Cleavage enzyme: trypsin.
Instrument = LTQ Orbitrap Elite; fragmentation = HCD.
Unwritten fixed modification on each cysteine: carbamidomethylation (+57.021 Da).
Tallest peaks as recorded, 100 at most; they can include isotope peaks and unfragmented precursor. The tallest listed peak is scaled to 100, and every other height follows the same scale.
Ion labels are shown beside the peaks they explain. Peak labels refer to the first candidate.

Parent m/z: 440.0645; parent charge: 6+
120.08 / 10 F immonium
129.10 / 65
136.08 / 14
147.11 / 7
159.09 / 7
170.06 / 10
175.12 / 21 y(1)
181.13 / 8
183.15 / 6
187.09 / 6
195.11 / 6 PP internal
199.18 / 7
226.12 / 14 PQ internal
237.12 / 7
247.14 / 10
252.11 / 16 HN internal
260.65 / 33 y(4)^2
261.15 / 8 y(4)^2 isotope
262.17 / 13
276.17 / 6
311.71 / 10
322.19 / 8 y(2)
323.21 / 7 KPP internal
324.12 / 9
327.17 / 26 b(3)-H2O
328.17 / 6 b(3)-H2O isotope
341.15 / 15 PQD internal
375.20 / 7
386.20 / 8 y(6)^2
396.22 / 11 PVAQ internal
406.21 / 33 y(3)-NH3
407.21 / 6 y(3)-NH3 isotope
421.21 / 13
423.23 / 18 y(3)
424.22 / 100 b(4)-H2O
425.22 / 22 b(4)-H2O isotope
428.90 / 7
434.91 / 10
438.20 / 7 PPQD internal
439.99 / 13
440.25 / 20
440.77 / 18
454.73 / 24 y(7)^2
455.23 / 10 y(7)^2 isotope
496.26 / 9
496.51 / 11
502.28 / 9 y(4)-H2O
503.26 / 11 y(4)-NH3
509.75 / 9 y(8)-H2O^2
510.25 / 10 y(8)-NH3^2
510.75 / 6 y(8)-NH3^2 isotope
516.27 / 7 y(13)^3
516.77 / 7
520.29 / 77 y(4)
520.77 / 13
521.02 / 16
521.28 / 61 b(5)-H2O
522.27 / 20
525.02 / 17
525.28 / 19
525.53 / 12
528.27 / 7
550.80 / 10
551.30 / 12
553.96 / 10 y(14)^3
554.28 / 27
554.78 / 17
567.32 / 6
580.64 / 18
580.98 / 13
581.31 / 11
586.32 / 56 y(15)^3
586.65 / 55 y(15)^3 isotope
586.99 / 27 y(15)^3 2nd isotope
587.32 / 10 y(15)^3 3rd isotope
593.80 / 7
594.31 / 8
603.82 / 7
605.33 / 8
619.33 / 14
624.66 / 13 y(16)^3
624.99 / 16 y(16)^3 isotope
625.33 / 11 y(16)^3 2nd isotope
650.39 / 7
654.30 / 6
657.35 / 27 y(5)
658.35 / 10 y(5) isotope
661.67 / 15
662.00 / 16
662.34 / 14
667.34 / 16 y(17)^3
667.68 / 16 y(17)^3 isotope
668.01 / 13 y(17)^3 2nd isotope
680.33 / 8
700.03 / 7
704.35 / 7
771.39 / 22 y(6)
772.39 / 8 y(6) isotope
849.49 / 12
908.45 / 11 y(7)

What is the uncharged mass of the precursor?
2634.343 Da, calculated as (m/z − 1.00728) × 6.

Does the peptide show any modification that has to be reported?
No, nothing to report.

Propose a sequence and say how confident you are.
ESKPPPQDPLRSPVAQHNHPTFR (prob. 0.99)

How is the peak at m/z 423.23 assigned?
m/z 423.23 is due to y(3), that is, the last 3 residues (TFR), charge 1+.

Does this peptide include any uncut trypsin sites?
1 in total, after R11.

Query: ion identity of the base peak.
The ion observed at m/z 424.22 is b(4)-H2O. It represents the first 4 residues (ESKP), charge 1+ after loss of water.

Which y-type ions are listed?
y1, y2, y3, y4, y5, y6, y7, y13, y14, y15, y16 and y17.